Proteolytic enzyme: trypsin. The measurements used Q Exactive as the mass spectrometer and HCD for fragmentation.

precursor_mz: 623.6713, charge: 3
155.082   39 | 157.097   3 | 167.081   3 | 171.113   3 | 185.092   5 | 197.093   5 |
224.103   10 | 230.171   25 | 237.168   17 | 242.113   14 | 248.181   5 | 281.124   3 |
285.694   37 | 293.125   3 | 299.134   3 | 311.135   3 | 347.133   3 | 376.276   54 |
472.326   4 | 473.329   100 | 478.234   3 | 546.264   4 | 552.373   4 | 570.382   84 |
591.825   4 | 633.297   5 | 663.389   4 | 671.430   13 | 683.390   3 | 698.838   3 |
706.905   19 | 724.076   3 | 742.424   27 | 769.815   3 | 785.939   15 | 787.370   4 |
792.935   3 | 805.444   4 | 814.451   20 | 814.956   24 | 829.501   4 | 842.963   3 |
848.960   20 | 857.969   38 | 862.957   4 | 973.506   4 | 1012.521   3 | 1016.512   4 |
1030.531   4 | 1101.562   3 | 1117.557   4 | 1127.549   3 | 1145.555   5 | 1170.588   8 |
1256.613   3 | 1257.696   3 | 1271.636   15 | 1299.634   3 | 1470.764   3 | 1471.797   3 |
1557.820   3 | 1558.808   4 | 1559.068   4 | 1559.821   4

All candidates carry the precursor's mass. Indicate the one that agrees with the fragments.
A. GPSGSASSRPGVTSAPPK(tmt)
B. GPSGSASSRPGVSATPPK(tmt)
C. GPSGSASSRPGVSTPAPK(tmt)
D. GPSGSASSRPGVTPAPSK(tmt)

B

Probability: 0.99
Assignments:
m/z 155.082: b2
m/z 157.097: int GV
m/z 167.081: int PS-H2O
m/z 185.092: int PS
m/z 224.103: b3-H2O
m/z 230.171: whole tag
m/z 237.168: y2^2+
m/z 242.113: b3
m/z 281.124: b4-H2O
m/z 285.694: y3^2+
m/z 299.134: b4
m/z 376.276: y1
m/z 473.329: y2
m/z 552.373: y3-H2O
m/z 570.382: y3
m/z 663.389: y11^2+
m/z 671.430: y4
m/z 698.838: b16^2+
m/z 706.905: y12^2+
m/z 742.424: y13^2+
m/z 785.939: y14^2+
m/z 787.370: b9
m/z 805.444: y15-H2O^2+
m/z 814.451: y15^2+
m/z 814.956: y15^2+ 13C
m/z 829.501: y6
m/z 848.960: y16-H2O^2+
m/z 857.969: y16^2+
m/z 1127.549: b13
m/z 1271.636: a15
m/z 1299.634: b15